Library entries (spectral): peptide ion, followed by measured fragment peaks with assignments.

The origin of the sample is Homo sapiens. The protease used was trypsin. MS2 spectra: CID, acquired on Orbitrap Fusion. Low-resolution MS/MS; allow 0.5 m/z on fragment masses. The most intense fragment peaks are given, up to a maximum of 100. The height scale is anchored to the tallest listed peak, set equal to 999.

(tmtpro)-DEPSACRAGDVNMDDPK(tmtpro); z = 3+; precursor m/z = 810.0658
342.24 / 40
388.30 / 32
390.00 / 35
404.09 / 28
446.26 / 29
450.43 / 55
451.36 / 999 [y1+]
452.31 / 133 [y1+ isotope]
453.30 / 16
455.34 / 21
503.05 / 20
533.14 / 95
534.16 / 32
549.47 / 18
550.40 / 348
551.40 / 67
583.33 / 21
647.43 / 66
648.53 / 37
649.47 / 15
661.20 / 58
662.27 / 20
664.42 / 32
665.45 / 517
666.40 / 133
680.85 / 17
704.04 / 25
712.96 / 47
713.70 / 23
746.46 / 31
747.31 / 18
749.25 / 15
760.55 / 86 [b12++]
761.45 / 29
769.29 / 127
769.93 / 176
777.25 / 51
778.53 / 203 [y4+]
779.62 / 54 [y4+ isotope]
780.57 / 18
788.10 / 32
789.24 / 144
790.26 / 51
798.47 / 33
817.10 / 60
817.98 / 27
826.06 / 646 [b13++]
826.88 / 183
845.48 / 17
862.43 / 31
873.55 / 82
874.28 / 60
875.36 / 58
876.31 / 91
877.27 / 39
882.65 / 732
883.44 / 241
884.72 / 87
891.63 / 41
892.64 / 20
930.86 / 24
931.65 / 34
932.69 / 21
940.13 / 435
940.97 / 133
948.72 / 97
949.55 / 20
974.54 / 18
975.63 / 85
976.48 / 23
980.71 / 56
981.45 / 31
988.74 / 17
989.72 / 748 [b16++]
990.50 / 339
991.51 / 27
1004.42 / 38
1005.39 / 26
1013.25 / 24
1090.59 / 23
1103.59 / 27
1118.57 / 21
1133.46 / 56
1134.39 / 31
1189.61 / 48
1190.60 / 27
1231.67 / 18
1296.45 / 51
1297.49 / 36
1298.52 / 16
1317.68 / 19
1318.69 / 18
1424.54 / 41
1425.55 / 38
1445.73 / 17
1446.76 / 18
1537.63 / 95
1538.63 / 90
1539.62 / 34
1650.81 / 21 [b13+]
Probability: 90%

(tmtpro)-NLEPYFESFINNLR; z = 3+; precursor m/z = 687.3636
233.10 / 59
261.11 / 30
277.01 / 27
288.16 / 115 [y2+]
289.23 / 18
331.14 / 21
346.12 / 24
364.04 / 19
379.85 / 140 [b4++ or y6-H2O++]
388.70 / 21 [y6++]
402.20 / 116 [y3+]
403.20 / 22 [y3+ isotope]
408.15 / 31
419.28 / 18 [b1+]
432.22 / 43 [y7++]
461.41 / 112 [b5++]
497.09 / 38
499.14 / 20
509.16 / 22
516.27 / 508 [y4+]
517.27 / 120 [y4+ isotope]
520.68 / 71
532.37 / 63 [b2+]
534.24 / 42
534.84 / 328 [b6++]
535.68 / 30
537.24 / 233
538.21 / 66
561.56 / 76
570.46 / 191 [y9++]
571.37 / 22
585.41 / 18
590.27 / 36 [b7-H2O++]
599.38 / 445 [b7++]
600.06 / 25
606.20 / 82
607.16 / 24
612.41 / 46 [y5-NH3+]
613.26 / 16 [y5-NH3+ isotope]
620.15 / 16
624.33 / 50
628.62 / 21
629.40 / 649 [y5+]
630.38 / 175 [y5+ isotope]
633.93 / 254 [b8-H2O++]
634.85 / 37
642.70 / 172 [b8++ or y10-H2O++]
643.32 / 110
660.45 / 83
661.35 / 977 [b3+]
662.33 / 239 [b3+ isotope]
669.95 / 21
675.90 / 95
691.98 / 43
693.52 / 20
700.51 / 483 [y11++]
701.30 / 60
707.54 / 999 [b9-H2O++]
708.57 / 21
716.49 / 155 [b9++]
753.20 / 20
759.46 / 39 [y6-NH3+]
773.01 / 496 [b10++]
773.95 / 47
776.36 / 203 [y6+]
777.45 / 90 [y6+ isotope]
829.95 / 60 [b11++]
846.41 / 34 [y7-NH3+]
847.37 / 28
863.46 / 292 [y7+]
864.52 / 163 [y7+ isotope]
878.27 / 56
878.88 / 22
884.80 / 36
887.10 / 268 [b12++]
887.91 / 37
903.51 / 18
920.64 / 22
921.44 / 281 [b5+]
922.45 / 118 [b5+ isotope]
935.23 / 93
943.65 / 420 [b13++]
944.54 / 41
974.55 / 18
975.50 / 36 [y8-NH3+]
976.49 / 22 [y8-NH3+ isotope]
992.44 / 132 [y8+]
993.41 / 54 [y8+ isotope]
1068.53 / 100 [b6+]
1069.66 / 20 [b6+ isotope]
1122.55 / 40 [y9-NH3+]
1123.54 / 19 [y9-NH3+ isotope]
1139.56 / 74 [y9+]
1140.52 / 27 [y9+ isotope]
1197.58 / 45 [b7+]
1198.61 / 20 [b7+ isotope]
1266.62 / 130 [b8-H2O+]
1267.65 / 30 [b8-H2O+ isotope]
1284.51 / 19
1400.70 / 17
Probability: 99%

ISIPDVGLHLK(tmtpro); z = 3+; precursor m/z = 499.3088
201.12 / 20 [b2+]
296.22 / 102 [b3-H2O+]
297.20 / 13
314.22 / 14 [b3+]
395.05 / 51 [y8+++]
432.81 / 158 [y9+++]
436.41 / 10
451.35 / 11 [y1+]
486.08 / 37 [y6++]
543.46 / 11
592.12 / 999 [y8++]
648.66 / 178 [y9++]
691.87 / 56 [y10++]
692.48 / 56
697.11 / 15
Probability: 99%